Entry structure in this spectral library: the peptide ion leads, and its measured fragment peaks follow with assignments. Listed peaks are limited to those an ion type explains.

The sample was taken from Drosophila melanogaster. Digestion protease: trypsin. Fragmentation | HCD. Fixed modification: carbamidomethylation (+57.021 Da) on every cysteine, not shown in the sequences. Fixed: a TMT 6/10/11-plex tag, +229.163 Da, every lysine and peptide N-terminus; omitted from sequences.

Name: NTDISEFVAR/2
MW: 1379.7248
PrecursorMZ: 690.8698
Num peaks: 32
102.055 108 imm. E
112.087 98 imm. R-NH3
120.081 676 imm. F
158.092 294 y1-NH3
175.119 829 y1
199.071 88 int TD-H2O
201.123 109 int IS
217.082 254 int TD
219.149 171 int FV-CO
229.130 222 y2-NH3
230.170 569 tag ion
246.156 124 y2
247.144 82 int FV
312.155 108 int TDI-H2O
316.218 110 a1
330.166 75 int TDI
344.213 188 b1
345.224 109 y3
364.150 164 int SEF
417.266 76 a2
492.293 327 y4
560.288 999 b3
673.372 248 b4
708.367 101 y6
742.393 175 b5-H2O
760.405 260 b5
821.451 378 y7
861.454 204 a6
871.437 90 b6-H2O
889.447 437 b6
1008.519 95 a7
1036.514 83 b7
Assignment confidence: very strong

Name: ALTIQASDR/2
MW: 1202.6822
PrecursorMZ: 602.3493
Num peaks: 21
101.071 110 imm. Q
112.087 96 imm. R-NH3
158.093 277 y1-NH3
175.119 999 y1
187.144 119 int LT-CO
200.103 81 int QA
215.139 160 int LT
230.170 761 tag ion
242.150 97 int IQ
273.119 103 y2-NH3
273.212 88 a1
301.207 177 b1
360.152 76 y3-NH3
414.299 225 b2
448.216 70 y4
497.333 132 b3-H2O
515.343 477 b3
610.417 71 b4-H2O
628.425 185 b4
756.486 123 b5
790.405 89 y7
Assignment confidence: very strong